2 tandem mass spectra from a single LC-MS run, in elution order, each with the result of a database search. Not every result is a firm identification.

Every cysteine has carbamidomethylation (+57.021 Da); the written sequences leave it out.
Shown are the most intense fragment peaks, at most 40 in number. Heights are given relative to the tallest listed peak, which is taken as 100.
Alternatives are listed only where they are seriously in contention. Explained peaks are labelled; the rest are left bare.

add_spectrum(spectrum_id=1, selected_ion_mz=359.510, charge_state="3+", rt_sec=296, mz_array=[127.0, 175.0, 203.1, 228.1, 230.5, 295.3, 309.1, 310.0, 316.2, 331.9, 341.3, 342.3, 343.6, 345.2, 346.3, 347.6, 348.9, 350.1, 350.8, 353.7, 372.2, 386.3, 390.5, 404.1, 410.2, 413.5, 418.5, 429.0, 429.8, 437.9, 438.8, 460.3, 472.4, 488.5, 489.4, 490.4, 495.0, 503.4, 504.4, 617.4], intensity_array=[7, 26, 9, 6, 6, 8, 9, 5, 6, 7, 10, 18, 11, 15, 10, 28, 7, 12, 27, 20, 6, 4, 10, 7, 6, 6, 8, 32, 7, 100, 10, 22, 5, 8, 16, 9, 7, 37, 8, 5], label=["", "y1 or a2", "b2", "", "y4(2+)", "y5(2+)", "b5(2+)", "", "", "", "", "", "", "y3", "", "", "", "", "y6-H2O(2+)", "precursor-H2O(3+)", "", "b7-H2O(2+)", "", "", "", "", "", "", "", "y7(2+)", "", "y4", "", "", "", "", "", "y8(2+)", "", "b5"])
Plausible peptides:
  AMREEN(deam)GLR 0.95
Elemental formula: C42H73N15O16S
Protein: Glutamine synthetase (Glul, P09606)
Protein's organism: Rattus norvegicus

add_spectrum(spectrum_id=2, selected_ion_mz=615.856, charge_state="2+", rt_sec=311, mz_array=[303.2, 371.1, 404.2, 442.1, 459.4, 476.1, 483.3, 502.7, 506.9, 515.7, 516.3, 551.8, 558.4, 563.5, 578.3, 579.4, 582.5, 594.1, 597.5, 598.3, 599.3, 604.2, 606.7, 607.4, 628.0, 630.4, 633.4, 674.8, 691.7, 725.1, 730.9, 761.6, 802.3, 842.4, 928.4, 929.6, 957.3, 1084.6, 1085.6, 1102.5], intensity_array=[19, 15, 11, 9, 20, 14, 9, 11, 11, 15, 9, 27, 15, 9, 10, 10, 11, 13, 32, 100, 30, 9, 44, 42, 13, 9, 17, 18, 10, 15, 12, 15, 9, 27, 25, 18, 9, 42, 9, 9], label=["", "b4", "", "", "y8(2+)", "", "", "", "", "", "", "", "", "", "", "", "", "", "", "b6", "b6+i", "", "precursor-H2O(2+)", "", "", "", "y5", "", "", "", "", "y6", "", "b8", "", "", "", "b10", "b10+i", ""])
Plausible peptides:
  SLLGVKEN(deam)NKK 0.80
  SLLGVKENN(deam)KK 0.10
The site of the modification is ambiguous.
Protein: RNA-binding protein with serine-rich domain 1 (Rnps1, Q6AYK1)
Protein's organism: Rattus norvegicus

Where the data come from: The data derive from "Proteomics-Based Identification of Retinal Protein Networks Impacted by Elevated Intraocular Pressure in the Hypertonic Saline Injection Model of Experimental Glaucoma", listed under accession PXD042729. Species of origin: Rattus norvegicus. The study asks how elevated intraocular pressure changes the retina proteome in a rat model of glaucoma. Ocular hypertension was induced in male retired breeder Brown Norway rats by hypertonic saline injection into an episcleral vein, and retinae were collected three weeks later. These were compared with normotensive control retinae by label-free shotgun proteomics, with selected proteins verified by targeted PRM. Conditions of this sample: strain: Brown Norway; material: retina; health: ocular hypertension; treatment: hypertonic saline episcleral vein injection; time: 3 weeks after ocular hypertension. The enzyme used for digestion was trypsin. The instrument in this experiment was LTQ Orbitrap Velos. The fragment scans are low resolution (about ±0.5 m/z).